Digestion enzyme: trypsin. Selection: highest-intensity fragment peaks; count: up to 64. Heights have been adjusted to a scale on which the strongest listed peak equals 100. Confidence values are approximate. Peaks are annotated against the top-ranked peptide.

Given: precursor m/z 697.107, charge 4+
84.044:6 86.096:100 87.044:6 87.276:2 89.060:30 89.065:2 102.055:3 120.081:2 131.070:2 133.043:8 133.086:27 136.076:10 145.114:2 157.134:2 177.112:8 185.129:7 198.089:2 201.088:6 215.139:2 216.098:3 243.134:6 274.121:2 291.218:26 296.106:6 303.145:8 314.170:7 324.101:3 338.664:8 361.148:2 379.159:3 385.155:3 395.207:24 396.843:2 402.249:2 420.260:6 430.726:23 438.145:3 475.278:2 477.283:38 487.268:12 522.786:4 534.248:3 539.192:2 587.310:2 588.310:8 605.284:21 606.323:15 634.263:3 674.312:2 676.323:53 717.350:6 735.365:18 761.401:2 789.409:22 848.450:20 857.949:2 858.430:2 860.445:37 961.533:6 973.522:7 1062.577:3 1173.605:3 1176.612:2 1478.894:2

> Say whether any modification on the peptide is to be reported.
Yep: an iTRAQ 4-plex tag on the N-terminus, carbamidomethylation on C1, carbamidomethylation on C12 and an iTRAQ 4-plex tag on K22.

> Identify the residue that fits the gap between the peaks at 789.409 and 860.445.
The step is 71.036; alanine (A) has residue mass 71.037 and matches it.

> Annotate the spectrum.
{"y1": 291.218, "y2": 420.260, "y3": 477.283, "y4": 606.323, "y5": 735.365, "y6": 848.450, "y7": 961.533, "y8": 1062.577, "y9": 1176.612, "b3": 534.248, "b4": 605.284, "b5": 676.323, "b6": 789.409, "b7": 860.445, "b8": 973.522, "b10": 1173.605, "y2-18": 402.249, "y4-18": 588.310, "y5-18": 717.350, "y8-18^2": 522.786, "int. AL-28": 157.134, "int. AL": 185.129, "int. NT-18": 198.089, "int. AE": 201.088, "int. TL": 215.139, "int. NT": 216.098, "int. EL": 243.134, "int. LC[Carbamidomethyl]": 274.121, "int. C[Carbamidomethyl]Y-28": 296.106, "int. LAE": 314.170, "int. C[Carbamidomethyl]Y": 324.101, "int. YNT": 379.159, "int. C[Carbamidomethyl]YN": 438.145, "int. C[Carbamidomethyl]YNT": 539.192, "imm. E-18": 84.044, "imm. L/I": 86.096, "imm. E": 102.055, "imm. C(cam)": 133.043, "imm. Y": 136.076}

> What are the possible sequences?
[iTRAQ4plex]-C[Carbamidomethyl]TQAALALAELC[Carbamidomethyl]YNTLLEEGEK[iTRAQ4plex], confident, 99%